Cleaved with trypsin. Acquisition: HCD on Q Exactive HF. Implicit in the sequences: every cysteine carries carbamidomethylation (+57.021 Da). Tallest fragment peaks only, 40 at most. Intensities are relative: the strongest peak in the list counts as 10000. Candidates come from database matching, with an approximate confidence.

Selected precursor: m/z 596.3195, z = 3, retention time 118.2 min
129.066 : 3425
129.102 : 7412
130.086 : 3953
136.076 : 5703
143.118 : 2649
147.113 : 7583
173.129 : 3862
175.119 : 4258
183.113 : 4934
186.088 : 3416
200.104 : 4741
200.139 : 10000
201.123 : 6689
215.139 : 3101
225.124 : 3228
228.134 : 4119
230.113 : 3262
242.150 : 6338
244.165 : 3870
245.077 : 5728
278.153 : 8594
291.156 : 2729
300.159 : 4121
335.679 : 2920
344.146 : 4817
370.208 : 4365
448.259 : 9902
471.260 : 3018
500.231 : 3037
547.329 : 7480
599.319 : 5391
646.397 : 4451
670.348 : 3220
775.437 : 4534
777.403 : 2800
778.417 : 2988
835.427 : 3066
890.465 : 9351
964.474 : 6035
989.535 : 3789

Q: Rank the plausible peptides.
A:
#1 LQQTQAQVDEVVGIMK (confident, 99%)

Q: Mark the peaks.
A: 129.102 (y1-H2O); 130.086 (y1-NH3); 147.113 (y1); 200.104 (internal QA); 200.139 (internal QV-CO); 225.124 (b2-NH3); 228.134 (internal QV); 230.113 (internal QT); 242.150 (b2); 245.077 (internal DE); 278.153 (y2); 344.146 (internal VDE); 370.208 (b3); 448.259 (y4); 471.260 (b4); 547.329 (y5); 599.319 (b5); 646.397 (y6); 670.348 (b6); 775.437 (y7); 890.465 (y8); 989.535 (y9)

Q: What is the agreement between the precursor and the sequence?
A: The error is +4.0 ppm relative to the theoretical m/z of 596.3171.

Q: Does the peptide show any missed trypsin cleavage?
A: No site was missed.

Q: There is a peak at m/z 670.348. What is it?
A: m/z 670.348 represents b6, namely the first 6 residues (LQQTQA), charge 1+.